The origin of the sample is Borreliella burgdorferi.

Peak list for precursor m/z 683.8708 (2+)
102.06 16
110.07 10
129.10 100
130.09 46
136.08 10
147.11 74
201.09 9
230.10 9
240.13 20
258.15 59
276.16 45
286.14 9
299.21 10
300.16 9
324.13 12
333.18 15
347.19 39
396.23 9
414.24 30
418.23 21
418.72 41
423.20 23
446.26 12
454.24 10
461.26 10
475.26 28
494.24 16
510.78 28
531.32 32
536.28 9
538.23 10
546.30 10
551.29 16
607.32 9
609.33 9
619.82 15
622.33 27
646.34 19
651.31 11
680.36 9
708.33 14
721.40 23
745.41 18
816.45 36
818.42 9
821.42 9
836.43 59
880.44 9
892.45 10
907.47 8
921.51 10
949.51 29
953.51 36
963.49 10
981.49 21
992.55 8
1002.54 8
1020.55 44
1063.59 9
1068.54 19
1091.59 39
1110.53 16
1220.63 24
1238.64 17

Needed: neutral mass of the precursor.
With 1.00728 as the proton mass, (m/z − 1.00728) × 2 = 1365.727 Da.

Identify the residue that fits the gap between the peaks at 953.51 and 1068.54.
Observed difference: 115.03. Matching residue: aspartate (D). Residue mass: 115.03.

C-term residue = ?
Lysine [K].

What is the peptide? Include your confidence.
KGIDHAVN[+0.9840]LAAEK
Confidence: 99%

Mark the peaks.
147.11 = y(1), 276.16 = y(2), 347.19 = y(3), 418.23 = y(4), 531.32 = y(5), 646.34 = y(6), 745.41 = y(7), 816.45 = y(8), 953.51 = y(9), 1068.54 = y(10), 1238.64 = y(12), 619.82 = y(12) 2+, 299.21 = b(3), 414.24 = b(4), 551.29 = b(5), 622.33 = b(6), 721.40 = b(7), 836.43 = b(8), 418.72 = b(8) 2+, 949.51 = b(9), 475.26 = b(9) 2+, 1020.55 = b(10), 510.78 = b(10) 2+, 1091.59 = b(11), 546.30 = b(11) 2+, 1220.63 = b(12), 129.10 = y(1)-H2O, 130.09 = y(1)-NH3, 258.15 = y(2)-H2O, 396.23 = b(4)-H2O, 818.42 = b(8)-H2O, 1002.54 = b(10)-H2O, 921.51 = a(9), 992.55 = a(10), 1063.59 = a(11), 201.09 = int AE, 286.14 = int GID, 300.16 = int N[+0.9840]LA, 324.13 = int DHA, 423.20 = int GIDH, 102.06 = imm E, 110.07 = imm H